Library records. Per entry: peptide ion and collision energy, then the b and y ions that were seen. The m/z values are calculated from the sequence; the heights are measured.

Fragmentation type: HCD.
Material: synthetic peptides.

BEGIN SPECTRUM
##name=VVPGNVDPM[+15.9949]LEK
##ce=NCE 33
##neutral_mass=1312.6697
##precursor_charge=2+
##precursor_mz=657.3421
m/z (Th),rel_int,assignment
147.11,0.09,y1
199.14,0.11,b2
276.16,0.05,y2
389.24,0.05,y3
536.27,0.02,y4
558.27,1.00,y10++
607.81,0.02,y11++
633.33,0.67,y5
748.35,0.20,y6
847.42,0.07,y7
925.44,0.01,b9
961.47,0.10,y8
1018.49,0.21,y9
1115.54,0.14,y10
END SPECTRUM

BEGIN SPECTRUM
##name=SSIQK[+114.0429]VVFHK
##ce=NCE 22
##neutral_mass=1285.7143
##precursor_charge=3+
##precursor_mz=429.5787
m/z (Th),rel_int,assignment
147.11,0.05,y1
175.07,0.21,b2
284.17,0.04,y2
288.16,0.03,b3
329.68,0.03,b5++
379.21,0.03,b6++
416.21,0.03,b4
431.24,0.14,y3
436.26,0.13,y6++
500.29,0.35,y7++
530.31,0.27,y4
556.83,1.00,y8++
600.35,0.39,y9++
629.38,0.13,y5
658.35,0.07,b5
757.42,0.07,b6
871.51,0.07,y6
END SPECTRUM

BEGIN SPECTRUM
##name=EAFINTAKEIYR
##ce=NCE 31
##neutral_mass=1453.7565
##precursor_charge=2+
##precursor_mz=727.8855
m/z (Th),rel_int,assignment
175.12,0.17,y1
201.09,0.50,b2
338.18,0.10,y2
348.16,0.72,b3
440.75,0.04,y7++
451.27,0.13,y3
461.24,0.06,b4
497.77,0.26,y8++
554.31,0.39,y9++
575.28,0.02,b5
580.31,0.19,y4
627.85,0.56,y10++
663.36,0.15,y11++
708.40,0.26,y5
779.44,0.37,y6
880.49,0.42,y7
994.53,1.00,y8
1004.50,0.02,b9
1107.62,0.32,y9
1117.59,0.03,b10
1254.68,0.07,y10
END SPECTRUM

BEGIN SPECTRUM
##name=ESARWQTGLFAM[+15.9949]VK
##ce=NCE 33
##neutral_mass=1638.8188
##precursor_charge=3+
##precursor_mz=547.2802
m/z (Th),rel_int,assignment
147.11,0.11,y1
217.08,0.03,b2
246.18,0.12,y2
306.16,0.17,y5++
362.71,0.02,y6++
379.68,0.01,b6++
393.22,0.22,y3
444.22,0.05,b4
458.72,0.02,b8++
464.25,0.57,y4
515.26,0.02,b9++
611.32,1.00,y5
676.86,0.03,y11++
712.38,0.17,y12++
724.41,0.23,y6
755.90,0.08,y13++
781.43,0.32,y7
859.41,0.02,b7
882.48,0.16,y8
916.43,0.16,b8
1029.51,0.03,b9
END SPECTRUM

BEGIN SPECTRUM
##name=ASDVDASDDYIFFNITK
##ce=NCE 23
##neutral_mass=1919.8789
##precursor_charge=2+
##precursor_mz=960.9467
m/z (Th),rel_int,assignment
147.11,0.09,y1
159.08,0.03,b2
248.16,0.34,y2
274.10,0.46,b3
361.24,0.18,y3
373.17,0.47,b4
475.29,0.51,y4
488.20,0.47,b5
559.24,0.47,b6
622.36,0.45,y5
646.27,0.20,b7
761.29,0.12,b8
769.42,1.00,y6
774.86,0.02,y13++
824.40,0.12,y14++
876.32,0.13,b9
881.91,0.06,y15++
882.51,0.32,y7
925.43,0.03,y16++
1039.39,0.19,b10
1045.57,0.18,y8
1152.47,0.29,b11
1160.60,0.20,y9
1275.63,0.37,y10
1299.54,0.12,b12
1362.66,0.70,y11
1433.69,0.33,y12
1446.61,0.09,b13
1548.72,0.46,y13
1560.65,0.03,b14
1647.79,0.02,y14
1673.73,0.05,b15
1774.78,0.01,b16
END SPECTRUM

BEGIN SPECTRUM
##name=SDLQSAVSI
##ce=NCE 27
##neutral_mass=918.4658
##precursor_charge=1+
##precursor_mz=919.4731
m/z (Th),rel_int,assignment
203.07,0.05,b2
219.13,0.13,y2
316.15,0.28,b3
444.21,0.41,b4
476.27,0.09,y5
531.24,0.35,b5
602.28,1.00,b6
604.33,0.05,y6
701.35,0.67,b7
788.38,0.14,b8
END SPECTRUM

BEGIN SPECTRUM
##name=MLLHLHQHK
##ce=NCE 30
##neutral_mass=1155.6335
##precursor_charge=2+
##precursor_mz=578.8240
m/z (Th),rel_int,assignment
147.11,0.85,y1
245.13,0.89,b2
284.17,0.61,y2
400.22,0.89,y6++
412.23,0.19,y3
456.76,1.00,y7++
495.27,0.25,b4
513.30,0.23,y8++
549.29,0.60,y4
608.36,0.54,b5
662.37,0.64,y5
799.43,0.79,y6
873.48,0.59,b7
912.52,0.25,y7
1010.54,0.22,b8
END SPECTRUM

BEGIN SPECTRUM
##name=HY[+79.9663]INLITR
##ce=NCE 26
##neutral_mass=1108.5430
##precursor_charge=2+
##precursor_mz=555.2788
m/z (Th),rel_int,assignment
175.12,0.15,y1
276.17,0.12,y2
381.10,0.54,b2
389.25,0.14,y3
494.18,0.09,b3
502.33,0.05,y4
608.22,0.06,b4
616.38,0.16,y5
721.31,0.19,b5
729.46,0.62,y6
834.39,0.14,b6
935.44,0.03,b7
972.49,1.00,y7
END SPECTRUM

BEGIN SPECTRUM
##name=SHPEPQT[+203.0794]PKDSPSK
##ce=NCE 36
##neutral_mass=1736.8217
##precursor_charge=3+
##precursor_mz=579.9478
m/z (Th),rel_int,assignment
147.11,0.03,y1
225.10,1.00,b2
226.10,0.05,b4++
234.14,0.02,y2
322.15,0.03,b3
331.20,0.06,y3
379.71,0.02,y7++
418.23,0.11,y4
451.19,0.10,b4
533.26,0.03,y5
661.35,0.02,y6
676.30,0.02,b6
758.40,0.23,y7
END SPECTRUM

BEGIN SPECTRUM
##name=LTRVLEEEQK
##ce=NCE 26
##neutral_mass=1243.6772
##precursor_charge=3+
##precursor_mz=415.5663
m/z (Th),rel_int,assignment
147.11,0.06,y1
215.14,0.02,b2
235.66,0.02,b4++
275.17,0.07,y2
292.20,0.01,b5++
356.72,0.02,b6++
371.24,0.04,b3
404.21,0.04,y3
470.31,0.12,b4
515.78,0.15,y8++
533.26,0.14,y4
566.30,1.00,y9++
583.39,0.09,b5
662.30,0.14,y5
712.44,0.05,b6
775.38,0.02,y6
841.48,0.02,b7
874.45,0.01,y7
970.52,0.01,b8
END SPECTRUM

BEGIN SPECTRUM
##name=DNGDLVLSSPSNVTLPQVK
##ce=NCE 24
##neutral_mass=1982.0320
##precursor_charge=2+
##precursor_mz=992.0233
m/z (Th),rel_int,assignment
147.11,0.09,y1
246.18,0.05,y2
402.13,0.15,b4
471.29,1.00,y4
515.21,0.26,b5
584.38,0.08,y5
614.28,0.29,b6
685.42,0.15,y6
727.36,0.18,b7
814.39,0.12,b8
1082.62,0.68,y10
1085.51,0.04,b11
1169.65,0.51,y11
1256.68,0.71,y12
1298.62,0.07,b13
1369.77,0.64,y13
1468.84,0.13,y14
1512.75,0.11,b15
1581.92,0.06,y15
END SPECTRUM

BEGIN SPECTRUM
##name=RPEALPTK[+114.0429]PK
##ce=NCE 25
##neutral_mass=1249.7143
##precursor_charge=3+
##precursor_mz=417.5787
m/z (Th),rel_int,assignment
227.62,0.01,b4++
244.17,0.12,y2
254.16,0.02,b2
284.17,0.03,b5++
342.71,0.63,y5++
383.20,0.09,b3
454.24,1.00,b4
486.30,0.08,y3
567.32,0.52,b5
587.35,0.15,y4
684.40,0.49,y5
END SPECTRUM